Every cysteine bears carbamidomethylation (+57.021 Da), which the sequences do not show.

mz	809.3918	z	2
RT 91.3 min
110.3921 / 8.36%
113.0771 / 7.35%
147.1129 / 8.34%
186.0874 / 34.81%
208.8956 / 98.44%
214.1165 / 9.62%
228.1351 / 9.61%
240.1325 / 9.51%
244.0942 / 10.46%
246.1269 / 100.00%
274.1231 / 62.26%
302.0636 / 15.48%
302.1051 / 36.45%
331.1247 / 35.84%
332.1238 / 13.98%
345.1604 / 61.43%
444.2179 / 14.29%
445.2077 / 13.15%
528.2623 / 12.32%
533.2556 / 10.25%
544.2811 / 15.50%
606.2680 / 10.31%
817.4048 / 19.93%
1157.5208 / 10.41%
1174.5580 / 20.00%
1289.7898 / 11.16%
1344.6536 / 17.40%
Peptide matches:
1) CIAVDELGNIVDGDK, probability 90%
Modifications: only the fixed ones | Formula: C67H112N18O26S | Calculated mass: 1616.7716 Da | Error: -1.6 ppm | Intensity explained: 47% | Backbone bonds with an ion: 6 of 14 | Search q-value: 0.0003 | Source protein: Phosphoglucosamine mutase (glmM, A0A3Q8CT85) | Stretches of unproven order: C1-I2, D5-L7, G8-I10, V11-D14
Ions assigned:
246.13	a2+
274.12	b2+
345.16	b3+
1174.56	y11+
817.40	y8+
1344.65	y13+
1157.52	y11-NH3+
533.26	y5+
228.14	int NI
147.11	y1+

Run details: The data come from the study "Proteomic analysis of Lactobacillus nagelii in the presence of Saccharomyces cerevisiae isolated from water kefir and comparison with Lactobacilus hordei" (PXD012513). Sample details: organism: Liquorilactobacillus hordei; strain: TMW 1.1822; material: whole culture cells; treatment: none (single culture); time: 10 hour; medium: water kefir medium. The enzyme used for digestion was trypsin. Precursors were fragmented using HCD; instrument: Q Exactive HF.